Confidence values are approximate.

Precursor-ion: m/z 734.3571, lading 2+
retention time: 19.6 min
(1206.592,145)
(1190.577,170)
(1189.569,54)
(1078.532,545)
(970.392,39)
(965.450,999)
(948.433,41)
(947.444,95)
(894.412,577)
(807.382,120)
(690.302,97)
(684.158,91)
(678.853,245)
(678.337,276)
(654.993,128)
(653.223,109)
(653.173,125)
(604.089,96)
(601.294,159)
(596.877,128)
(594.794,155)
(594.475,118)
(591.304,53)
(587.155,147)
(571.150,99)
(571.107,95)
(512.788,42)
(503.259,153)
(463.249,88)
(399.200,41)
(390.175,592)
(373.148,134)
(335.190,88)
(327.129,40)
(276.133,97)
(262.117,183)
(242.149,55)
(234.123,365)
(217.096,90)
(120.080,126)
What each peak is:
120.080  immonium F
234.123  a2
242.149  int. QL
262.117  b2
276.133  int. FQ
335.190  y3
373.148  b3-NH3
390.175  b3
463.249  y4
503.259  b4
591.304  y5
594.794  y11-H2O++
678.337  y6
807.382  y7
894.412  y8
947.444  y9-H2O
965.450  y9
1078.532  y10
1189.569  y11-NH3
1206.592  y11
Suggested sequence: NFQLASESQQSTK - very strong, 99%
Modified residues: none | Molecular formula: C61H98N18O24 | Precursor mass error: -0.3 ppm | Share of listed intensity explained: 70% | Cleavages seen: 9 of 12 | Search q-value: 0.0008 | Precursor neutral mass: 1466.700 Da | Stretches of unproven order: N1-F2, S11-K13

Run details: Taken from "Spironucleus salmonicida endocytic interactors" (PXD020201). In terms of species, the sample is from Spironucleus salmonicida. Conditions of this sample: extract: native anti-HA co-immunoprecipitation eluate. Proteolytic enzyme: trypsin. Instrument used: Orbitrap Fusion Lumos.